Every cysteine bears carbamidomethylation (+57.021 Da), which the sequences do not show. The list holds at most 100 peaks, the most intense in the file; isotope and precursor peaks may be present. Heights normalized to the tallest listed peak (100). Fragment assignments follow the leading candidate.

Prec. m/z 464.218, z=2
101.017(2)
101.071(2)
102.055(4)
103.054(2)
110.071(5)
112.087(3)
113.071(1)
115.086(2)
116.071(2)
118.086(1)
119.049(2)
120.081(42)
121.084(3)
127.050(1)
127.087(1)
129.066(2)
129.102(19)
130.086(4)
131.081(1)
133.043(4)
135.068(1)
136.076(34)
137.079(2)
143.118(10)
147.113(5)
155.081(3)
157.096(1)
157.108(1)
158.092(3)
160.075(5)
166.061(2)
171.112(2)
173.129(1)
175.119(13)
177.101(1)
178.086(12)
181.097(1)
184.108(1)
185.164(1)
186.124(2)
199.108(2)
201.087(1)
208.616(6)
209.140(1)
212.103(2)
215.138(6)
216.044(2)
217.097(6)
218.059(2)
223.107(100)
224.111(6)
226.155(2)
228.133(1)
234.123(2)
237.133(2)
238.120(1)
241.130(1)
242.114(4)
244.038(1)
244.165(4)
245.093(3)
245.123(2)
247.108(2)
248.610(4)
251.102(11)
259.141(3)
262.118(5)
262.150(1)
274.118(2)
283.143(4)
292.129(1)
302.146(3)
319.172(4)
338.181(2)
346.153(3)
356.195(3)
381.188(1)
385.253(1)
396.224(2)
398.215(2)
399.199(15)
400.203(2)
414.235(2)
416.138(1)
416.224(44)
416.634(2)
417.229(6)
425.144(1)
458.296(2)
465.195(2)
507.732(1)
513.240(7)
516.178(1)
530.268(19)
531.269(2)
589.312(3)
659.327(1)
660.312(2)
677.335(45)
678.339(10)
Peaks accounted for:
175.119 → y1
262.150 → y2
319.172 → y3
416.224 → y4
208.616 → y4^2
530.268 → y5
677.335 → y6
251.102 → b2
157.108 → y1-H2O
158.092 → y1-NH3
245.123 → y2-NH3
302.146 → y3-NH3
398.215 → y4-H2O
399.199 → y4-NH3
513.240 → y5-NH3
659.327 → y6-H2O
660.312 → y6-NH3
223.107 → a2
127.087 → PG-CO internal
155.081 → PG internal
184.108 → NP-CO internal
212.103 → NP internal
234.123 → FN-CO internal
242.114 → PGS internal
262.118 → FN internal
112.087 → Imm-R-NH3
120.081 → Imm-F
136.076 → Imm-Y
121.084 → Imm-F 13C
137.079 → Imm-Y 13C
224.111 → a2 13C
400.203 → y4-NH3 13C
417.229 → y4 13C
531.269 → y5 13C
678.339 → y6 13C
Proposed peptides: {"SYFNPGSR": "99%"}
Modifications: none | Theoretical neutral mass: 926.4246 Da | Intensity explained: 70% | Cleavages seen: 6 of 7 | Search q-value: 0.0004 | Termini: one end was not made by the enzyme

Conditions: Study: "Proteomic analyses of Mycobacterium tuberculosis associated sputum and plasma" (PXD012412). Species in the dataset: Mycobacterium tuberculosis and Homo sapiens. Sample conditions: extract: FASP tryptic digest. Protein digestion was performed with trypsin. Mass spectrometer: Q Exactive. Fragmentation method: HCD.